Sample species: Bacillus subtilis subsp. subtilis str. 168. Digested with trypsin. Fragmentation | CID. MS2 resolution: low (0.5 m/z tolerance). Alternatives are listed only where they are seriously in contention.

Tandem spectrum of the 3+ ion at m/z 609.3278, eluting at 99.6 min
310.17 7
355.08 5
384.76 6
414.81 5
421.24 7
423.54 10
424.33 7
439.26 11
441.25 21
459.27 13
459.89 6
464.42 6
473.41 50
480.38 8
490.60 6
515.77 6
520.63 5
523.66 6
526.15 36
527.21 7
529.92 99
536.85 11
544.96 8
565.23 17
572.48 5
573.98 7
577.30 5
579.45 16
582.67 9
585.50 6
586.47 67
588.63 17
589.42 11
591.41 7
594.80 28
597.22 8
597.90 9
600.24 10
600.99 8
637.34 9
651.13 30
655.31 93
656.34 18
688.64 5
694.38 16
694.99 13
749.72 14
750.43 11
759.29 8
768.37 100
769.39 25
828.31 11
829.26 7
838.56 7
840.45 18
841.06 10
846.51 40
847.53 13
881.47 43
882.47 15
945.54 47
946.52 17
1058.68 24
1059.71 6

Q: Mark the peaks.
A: 310.17 = y2 | 439.26 = y3 | 655.31 = y5 | 768.37 = y6 | 384.76 = y6²⁺ | 881.47 = y7 | 441.25 = y7²⁺ | 846.51 = b8 | 945.54 = b9 | 473.41 = b9²⁺ | 1058.68 = b10 | 529.92 = b10²⁺ | 586.47 = b11²⁺ | 651.13 = b12²⁺ | 694.38 = b13²⁺ | 840.45 = b15²⁺ | 421.24 = y3-H2O | 637.34 = y5-H2O | 414.81 = b8-H2O²⁺ | 464.42 = b9-H2O²⁺ | 526.15 = y4 or y9²⁺ | 656.34 = y5 isotope | 769.39 = y6 isotope | 847.53 = b8 isotope | 882.47 = y7 isotope | 946.52 = b9 isotope | 1059.71 = b10 isotope

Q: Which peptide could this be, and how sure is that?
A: {"AVVRDFSAVLLESEYK": 0.99}

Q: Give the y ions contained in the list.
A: y2, y3, y5, y6 and y7.

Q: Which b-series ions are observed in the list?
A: b8, b9, b10, b11, b12, b13 and b15.

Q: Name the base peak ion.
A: m/z 768.37 represents y6, namely the last 6 residues (LESEYK), charge 1+.

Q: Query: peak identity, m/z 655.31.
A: Ion y5 is the peak at m/z 655.31: the last 5 residues (ESEYK), charge 1+.